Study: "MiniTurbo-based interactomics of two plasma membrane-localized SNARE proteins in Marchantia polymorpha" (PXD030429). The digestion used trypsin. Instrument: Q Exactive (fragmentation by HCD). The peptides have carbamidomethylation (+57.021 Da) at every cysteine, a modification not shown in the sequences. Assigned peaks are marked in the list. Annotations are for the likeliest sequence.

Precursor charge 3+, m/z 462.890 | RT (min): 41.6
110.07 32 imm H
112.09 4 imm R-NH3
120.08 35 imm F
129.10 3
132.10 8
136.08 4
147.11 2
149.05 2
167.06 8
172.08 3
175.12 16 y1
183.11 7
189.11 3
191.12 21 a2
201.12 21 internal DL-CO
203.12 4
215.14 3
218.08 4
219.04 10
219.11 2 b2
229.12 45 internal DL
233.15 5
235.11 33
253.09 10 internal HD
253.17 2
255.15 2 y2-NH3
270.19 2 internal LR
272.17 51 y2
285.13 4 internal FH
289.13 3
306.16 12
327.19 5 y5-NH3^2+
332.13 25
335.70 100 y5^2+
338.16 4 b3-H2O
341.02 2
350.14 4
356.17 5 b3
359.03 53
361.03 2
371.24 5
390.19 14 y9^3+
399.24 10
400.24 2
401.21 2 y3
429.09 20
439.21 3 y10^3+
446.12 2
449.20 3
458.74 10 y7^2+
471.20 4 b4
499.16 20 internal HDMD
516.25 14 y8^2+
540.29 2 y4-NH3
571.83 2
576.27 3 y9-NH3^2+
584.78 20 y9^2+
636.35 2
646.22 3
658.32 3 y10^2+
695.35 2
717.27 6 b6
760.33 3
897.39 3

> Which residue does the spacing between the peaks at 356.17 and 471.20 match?
gap=115.03; residue=aspartate (D); residue mass=115.03

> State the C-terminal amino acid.
Arginine (R).

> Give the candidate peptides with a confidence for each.
AFHDMDLREPR
Est. probability: 99%